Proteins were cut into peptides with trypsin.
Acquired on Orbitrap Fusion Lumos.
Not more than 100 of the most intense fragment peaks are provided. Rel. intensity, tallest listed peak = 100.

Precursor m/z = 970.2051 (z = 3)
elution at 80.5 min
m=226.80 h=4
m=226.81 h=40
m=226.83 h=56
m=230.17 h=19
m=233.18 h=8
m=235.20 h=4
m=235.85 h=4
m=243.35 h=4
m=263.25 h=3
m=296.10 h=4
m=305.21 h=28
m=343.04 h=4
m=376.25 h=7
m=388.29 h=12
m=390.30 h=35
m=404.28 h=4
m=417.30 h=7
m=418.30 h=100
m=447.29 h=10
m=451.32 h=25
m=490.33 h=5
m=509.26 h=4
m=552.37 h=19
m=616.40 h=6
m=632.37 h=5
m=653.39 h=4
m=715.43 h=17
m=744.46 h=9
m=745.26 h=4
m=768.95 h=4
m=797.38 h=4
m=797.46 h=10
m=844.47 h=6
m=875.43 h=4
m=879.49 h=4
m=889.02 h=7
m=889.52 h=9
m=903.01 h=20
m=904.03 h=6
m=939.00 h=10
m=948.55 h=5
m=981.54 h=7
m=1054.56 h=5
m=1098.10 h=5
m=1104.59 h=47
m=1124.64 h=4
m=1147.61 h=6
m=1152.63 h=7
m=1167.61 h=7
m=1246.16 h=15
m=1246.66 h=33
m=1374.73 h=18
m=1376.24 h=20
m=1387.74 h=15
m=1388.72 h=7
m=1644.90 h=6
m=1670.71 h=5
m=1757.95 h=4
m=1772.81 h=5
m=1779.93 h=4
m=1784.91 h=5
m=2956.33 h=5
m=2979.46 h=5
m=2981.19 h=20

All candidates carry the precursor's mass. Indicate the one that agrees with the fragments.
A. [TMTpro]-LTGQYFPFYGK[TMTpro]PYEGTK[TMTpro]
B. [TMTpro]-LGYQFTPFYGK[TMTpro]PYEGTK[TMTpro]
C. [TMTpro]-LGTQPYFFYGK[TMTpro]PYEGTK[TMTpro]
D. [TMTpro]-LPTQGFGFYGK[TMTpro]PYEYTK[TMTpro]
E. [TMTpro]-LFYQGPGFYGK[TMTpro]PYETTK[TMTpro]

[TMTpro]-LPTQGFGFYGK[TMTpro]PYEYTK[TMTpro], choice D.

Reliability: 99%
Marked peaks:
ion	m/z
y1	451.32
y2	552.37
y3	715.43
y4	844.47
y6	1104.59
y7^2+	768.95
y8^2+	797.46
y12^2+	1054.56
y16^2+	1246.16
b1	418.30
b3	616.40
b4	744.46
b6	948.55
b8	1152.63
b11^2+	903.01
a1	390.30
a8	1124.64
int. YGK[TMTpro]	653.39
cleaved tag	305.21
y16^2+ isotope	1246.66